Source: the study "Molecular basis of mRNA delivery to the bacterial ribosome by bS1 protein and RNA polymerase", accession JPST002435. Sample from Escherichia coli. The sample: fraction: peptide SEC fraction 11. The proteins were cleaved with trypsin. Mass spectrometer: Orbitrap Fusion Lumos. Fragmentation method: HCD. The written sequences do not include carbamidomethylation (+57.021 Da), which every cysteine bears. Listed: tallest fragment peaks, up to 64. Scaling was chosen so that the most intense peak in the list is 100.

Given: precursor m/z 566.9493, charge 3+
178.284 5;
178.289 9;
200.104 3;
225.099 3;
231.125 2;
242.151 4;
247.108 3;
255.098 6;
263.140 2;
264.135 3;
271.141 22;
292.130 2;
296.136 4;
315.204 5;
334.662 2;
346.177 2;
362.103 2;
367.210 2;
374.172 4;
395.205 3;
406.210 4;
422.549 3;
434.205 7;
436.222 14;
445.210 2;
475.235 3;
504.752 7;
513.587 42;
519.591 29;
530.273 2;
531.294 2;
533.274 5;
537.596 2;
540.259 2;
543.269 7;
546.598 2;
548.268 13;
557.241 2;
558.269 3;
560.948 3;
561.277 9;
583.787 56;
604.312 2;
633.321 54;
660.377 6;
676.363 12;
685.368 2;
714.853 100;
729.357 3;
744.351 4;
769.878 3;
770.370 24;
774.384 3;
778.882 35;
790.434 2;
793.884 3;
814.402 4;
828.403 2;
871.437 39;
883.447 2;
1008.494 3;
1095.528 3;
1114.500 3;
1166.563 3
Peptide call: AAQYVASHPGE[Methyl]VCPAK [85%]
Elemental formula: C74H115N21O23S
Bonds covered: 11 of 15
Protein: Alkyl hydroperoxide reductase C (ahpC, P0AE10)
Species: Escherichia coli
Observed mass: 1697.826 Da
Residues whose order the peaks leave open: G10-V12, P14-K16
Matched peaks:
714.85 → y(13)++
583.79 → y(11)++
633.32 → y(12)++
871.44 → y(8)+
778.88 → y(14)++
519.59 → y(14)+++
770.37 → y(14)-NH3++
271.14 → b(3)+
436.22 → y(8)++
548.27 → y(10)++
561.28 → precursor-NH3+++
434.21 → b(4)+
504.75 → y(9)++
543.27 → y(15)+++
533.27 → b(5)+
315.20 → y(3)+
296.14 → int(ASH)
814.40 → y(15)++
406.21 → a(4)+
769.88 → y(14)-H2O++
200.10 → int(AQ)
225.10 → int(SH)
560.95 → precursor-H2O+++
774.38 → y(7)+
1166.56 → y(11)+
1095.53 → y(10)+
264.14 → int(QY-CO)
395.21 → int(VASH)
1008.49 → y(9)+
475.24 → y(4)+
604.31 → b(6)+
292.13 → int(QY)
263.14 → int(YV)
557.24 → int(PGE[Methyl]VC)
828.40 → b(8)+